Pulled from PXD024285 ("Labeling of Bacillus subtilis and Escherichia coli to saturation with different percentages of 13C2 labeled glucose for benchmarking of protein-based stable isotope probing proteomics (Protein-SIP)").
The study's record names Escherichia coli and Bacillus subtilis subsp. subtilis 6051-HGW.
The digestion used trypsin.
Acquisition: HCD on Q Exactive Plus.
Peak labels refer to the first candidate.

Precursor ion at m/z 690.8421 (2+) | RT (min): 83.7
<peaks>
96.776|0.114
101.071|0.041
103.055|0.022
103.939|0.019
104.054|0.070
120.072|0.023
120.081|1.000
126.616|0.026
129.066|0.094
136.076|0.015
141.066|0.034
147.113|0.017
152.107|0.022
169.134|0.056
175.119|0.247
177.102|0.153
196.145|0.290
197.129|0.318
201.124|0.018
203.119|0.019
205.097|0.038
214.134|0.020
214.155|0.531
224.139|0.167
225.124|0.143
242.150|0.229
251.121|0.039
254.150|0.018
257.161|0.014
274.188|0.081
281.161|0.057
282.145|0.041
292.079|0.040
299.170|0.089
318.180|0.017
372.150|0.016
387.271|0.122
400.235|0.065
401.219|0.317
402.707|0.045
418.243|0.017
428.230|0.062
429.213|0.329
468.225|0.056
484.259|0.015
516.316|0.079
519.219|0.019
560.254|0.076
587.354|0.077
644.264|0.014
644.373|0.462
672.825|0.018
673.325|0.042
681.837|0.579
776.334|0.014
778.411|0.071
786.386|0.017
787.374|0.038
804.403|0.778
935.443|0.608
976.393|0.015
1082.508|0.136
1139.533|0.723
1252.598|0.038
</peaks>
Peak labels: 175.119 = y(1); 274.188 = y(2); 387.271 = y(3); 516.316 = y(4); 587.354 = y(5); 644.373 = y(6); 804.403 = y(7); 402.707 = y(7)^2+; 935.443 = y(8); 468.225 = y(8)^2+; 1082.508 = y(9); 1139.533 = y(10); 242.150 = b(2); 299.170 = b(3); 257.161 = y(2)-NH3; 786.386 = y(7)-H2O; 787.374 = y(7)-NH3; 224.139 = b(2)-H2O; 225.124 = b(2)-NH3; 281.161 = b(3)-H2O; 282.145 = b(3)-NH3; 428.230 = b(4)-H2O; 429.213 = b(4)-NH3; 560.254 = b(5)-NH3; 976.393 = b(9)-H2O; 101.071 = a(1); 214.155 = a(2); 681.837 = precursor-H2O^2+; 129.066 = GA internal; 177.102 = GF-CO internal; 205.097 = GF internal; 292.079 = MC[+57.0215] internal; 318.180 = LGF internal; 104.054 = imm(M); 120.081 = imm(F)
Proposed peptide: QLGFMC[+57.0215]GAELVR
Posterior probability: 99%
Other contenders: none found
Elemental formula: C59H97N17O17S2; Calculated monoisotopic mass: 1379.6690 Da; Mass error: +0.5 ppm; Observed mass: 1379.670 Da; Residues whose order the peaks leave open: Q1-L2